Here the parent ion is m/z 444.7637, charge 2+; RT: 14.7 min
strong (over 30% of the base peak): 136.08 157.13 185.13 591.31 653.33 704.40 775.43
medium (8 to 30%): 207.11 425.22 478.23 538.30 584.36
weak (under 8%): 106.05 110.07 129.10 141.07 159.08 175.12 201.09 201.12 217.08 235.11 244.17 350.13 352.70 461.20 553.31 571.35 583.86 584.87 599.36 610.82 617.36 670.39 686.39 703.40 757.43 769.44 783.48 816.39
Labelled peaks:
  106.05 y1
  478.23 y4
  591.31 y5
  704.40 y6
  352.70 y6++
  775.43 y7
  185.13 b2
  783.48 b7
  217.08 y2-H2O
  461.20 y4-NH3
  686.39 y6-H2O
  757.43 y7-H2O
  157.13 a2
Putative peptide: IAILRSES
Reliability: 99%
Formula: C38H69N11O13 | Theoretical neutral mass: 887.5076 Da | Precursor mass error: +5.9 ppm | Cleavages seen: 5 of 7 | Source protein: Acetolactate synthase small subunit (DEACI_2332, A0A8S0Y360) | Species: Acididesulfobacillus acetoxydans | Precursor neutral mass: 887.513 Da | Order not shown by the fragments: R5-E7

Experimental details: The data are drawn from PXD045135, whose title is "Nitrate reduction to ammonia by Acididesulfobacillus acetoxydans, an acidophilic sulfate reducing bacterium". The specimen is from Acididesulfobacillus acetoxydans. The sample: strain: DSM 29876; material: cells; medium: anoxic basal medium with glycerol and yeast extract; time: mid-exponential phase; treatment: sulfate as electron acceptor (20 mM sulfate). The digestion used trypsin. Fragmentation: HCD; instrument: Orbitrap Exploris 480.